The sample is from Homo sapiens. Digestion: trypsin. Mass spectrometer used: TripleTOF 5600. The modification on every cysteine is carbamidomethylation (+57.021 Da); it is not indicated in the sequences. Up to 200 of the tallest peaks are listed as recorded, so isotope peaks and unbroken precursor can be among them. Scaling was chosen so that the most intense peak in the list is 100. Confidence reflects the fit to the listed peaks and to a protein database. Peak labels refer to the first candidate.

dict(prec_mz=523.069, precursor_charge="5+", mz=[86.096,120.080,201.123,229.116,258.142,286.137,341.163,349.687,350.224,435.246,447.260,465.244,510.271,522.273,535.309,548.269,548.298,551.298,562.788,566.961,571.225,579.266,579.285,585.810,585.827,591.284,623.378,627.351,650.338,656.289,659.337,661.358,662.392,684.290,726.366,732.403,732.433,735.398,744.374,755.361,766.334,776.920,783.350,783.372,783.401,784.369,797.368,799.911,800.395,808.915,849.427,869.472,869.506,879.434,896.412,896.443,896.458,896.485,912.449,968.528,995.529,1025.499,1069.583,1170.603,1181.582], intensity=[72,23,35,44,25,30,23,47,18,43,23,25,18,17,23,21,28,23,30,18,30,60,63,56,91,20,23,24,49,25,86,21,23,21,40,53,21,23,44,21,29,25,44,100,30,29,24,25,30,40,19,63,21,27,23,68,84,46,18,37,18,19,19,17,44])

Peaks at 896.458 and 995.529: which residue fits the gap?
The distance between the peaks is 99.071, which fits the residue mass of valine (V), 99.068.

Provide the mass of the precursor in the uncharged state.
2610.309 Da, from (m/z − 1.00728) × 5.

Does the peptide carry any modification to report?
Yes - oxidation on M13.

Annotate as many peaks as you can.
86.096 = imm. L/I; 120.080 = imm. F; 201.123 = int TV; 229.116 = int VE; 258.142 = y2-NH3; 286.137 = int VEG; 350.224 = b3; 435.246 = y8++; 447.260 = y4; 465.244 = b4; 510.271 = precursor-CH4SO^5; 535.309 = y10++; 548.298 = y5; 562.788 = b10++; 579.285 = b5; 585.827 = y11++; 650.338 = y12-H2O++; 659.337 = y12++; 726.366 = b6; 732.433 = y7; 735.398 = y14-H2O++; 766.334 = b7-NH3; 776.920 = y15-CH4SO++; 783.372 = b7; 784.369 = b7 isotope; 799.911 = y15-H2O++; 800.395 = y22+++; 808.915 = y15++; 849.427 = y16-H2O++; 869.472 = y8; 879.434 = b8-NH3; 896.458 = b8; 995.529 = b9; 1069.583 = y10; 1181.582 = b11

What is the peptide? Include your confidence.
VIHDNFGIVEGLM(+15.99)TTVHAITATQK [99%]